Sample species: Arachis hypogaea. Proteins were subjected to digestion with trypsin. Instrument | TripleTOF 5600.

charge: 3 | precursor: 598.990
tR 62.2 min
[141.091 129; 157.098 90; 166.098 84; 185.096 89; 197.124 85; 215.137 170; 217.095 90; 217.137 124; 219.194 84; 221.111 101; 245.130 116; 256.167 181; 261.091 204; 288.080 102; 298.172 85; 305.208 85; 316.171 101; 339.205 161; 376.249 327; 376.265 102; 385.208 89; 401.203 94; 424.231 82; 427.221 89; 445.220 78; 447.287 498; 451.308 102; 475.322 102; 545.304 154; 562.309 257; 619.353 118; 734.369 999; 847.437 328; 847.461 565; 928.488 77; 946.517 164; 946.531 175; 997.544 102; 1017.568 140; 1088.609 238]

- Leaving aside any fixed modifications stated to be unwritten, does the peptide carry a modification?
  Modified: yes (an iTRAQ 8-plex tag on the N-terminus and deamidation on N3).

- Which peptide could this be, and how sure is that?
  (itraq8)-AAN(deam)GDIVAAIMELTT (99%)

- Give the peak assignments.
  int(LT) at 215.137, int(IM-CO) at 217.137, y2 at 221.111, int(IM) at 245.130, int(AAI) at 256.167, int(ME) at 261.091, int(N(deam)GD) at 288.080, int(AIM) at 316.171, b1 at 376.249, int(GDIV) at 385.208, b2 at 447.287, b3 at 562.309, b5 at 734.369, b6 at 847.437, b7-H2O at 928.488, b7 at 946.517, b8 at 1017.568, b9 at 1088.609

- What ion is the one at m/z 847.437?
  You are looking at b6 at m/z 847.437, which corresponds to the first 6 residues (AANGDI), charge 1+.